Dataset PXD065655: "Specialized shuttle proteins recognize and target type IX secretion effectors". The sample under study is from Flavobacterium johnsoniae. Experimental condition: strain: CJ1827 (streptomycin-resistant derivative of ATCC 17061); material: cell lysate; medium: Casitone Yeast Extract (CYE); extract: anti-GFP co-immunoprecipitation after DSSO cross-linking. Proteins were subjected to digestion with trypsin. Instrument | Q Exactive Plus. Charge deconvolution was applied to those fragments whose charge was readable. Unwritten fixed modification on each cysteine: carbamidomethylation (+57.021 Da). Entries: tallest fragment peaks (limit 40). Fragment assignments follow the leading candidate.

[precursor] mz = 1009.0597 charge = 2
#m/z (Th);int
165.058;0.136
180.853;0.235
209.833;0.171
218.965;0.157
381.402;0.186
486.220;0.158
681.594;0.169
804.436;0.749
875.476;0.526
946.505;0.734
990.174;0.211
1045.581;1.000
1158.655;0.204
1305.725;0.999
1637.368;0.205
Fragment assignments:
1045.581  y10
1305.725  y12
804.436  y7
946.505  y9
875.476  y8
1158.655  y11
486.220  internal LEEN
Proposed sequence: ILEENIFIVAAPVFQSAR, probability 90%
Modifications: none
Chemical formula: C94H149N23O26
Monoisotopic mass: 2016.1044 Da
Precursor error: +0.2 ppm
Explained intensity: 75%
Cleavages seen: 6 of 17
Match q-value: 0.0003
Neutral mass: 2016.105 Da